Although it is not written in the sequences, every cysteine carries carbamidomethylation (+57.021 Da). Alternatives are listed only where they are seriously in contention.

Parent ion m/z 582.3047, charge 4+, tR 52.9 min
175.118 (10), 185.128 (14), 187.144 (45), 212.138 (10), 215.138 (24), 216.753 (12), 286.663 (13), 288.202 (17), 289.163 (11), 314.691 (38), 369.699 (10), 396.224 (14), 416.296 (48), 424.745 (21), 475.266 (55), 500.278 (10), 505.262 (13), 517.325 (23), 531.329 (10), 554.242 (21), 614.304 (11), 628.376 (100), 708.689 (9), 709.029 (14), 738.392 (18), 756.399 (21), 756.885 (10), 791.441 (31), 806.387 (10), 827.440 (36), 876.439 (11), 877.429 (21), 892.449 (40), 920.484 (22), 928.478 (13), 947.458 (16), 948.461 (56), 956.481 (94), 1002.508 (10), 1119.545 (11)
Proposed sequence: ALETKPSSPYLHFQIGLCHK
Confidence: good, 90%
Calculated monoisotopic mass: 2325.1940 Da; Mass error: -1.8 ppm; Bonds covered: 6 of 19; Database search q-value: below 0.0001; From protein: Interferon induced protein with tetratricopeptide repeats 1B like 2 (Ifit1bl2, Q3U687); Stretches of unproven order: A1-L2, E3-T4, P6-S8, P9-H12, F13-I15, G16-K20
Fragment annotation:
175.118 10 ?
185.128 14 b2
187.144 45 ?
212.138 10 ?
215.138 24 ?
216.753 12 ?
286.663 13 ?
288.202 17 ?
289.163 11 ?
314.691 38 ?
369.699 10 ?
396.224 14 ?
416.296 48 ?
424.745 21 ?
475.266 55 ?
500.278 10 ?
505.262 13 ?
517.325 23 ?
531.329 10 ?
554.242 21 ?
614.304 11 y5
628.376 100 ?
708.689 9 ?
709.029 14 ?
738.392 18 ?
756.399 21 ?
756.885 10 y12²⁺
791.441 31 ?
806.387 10 ?
827.440 36 ?
876.439 11 b16-H2O²⁺
877.429 21 ?
892.449 40 y15²⁺
920.484 22 ?
928.478 13 ?
947.458 16 ?
948.461 56 ?
956.481 94 y16²⁺
1002.508 10 y8
1119.545 11 y19-NH3²⁺

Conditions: The sample originates from Mus musculus. Experimental condition: strain: C57BL/6; material: jejunum enterocytes. Digestion: trypsin. The spectra were recorded with HCD fragmentation.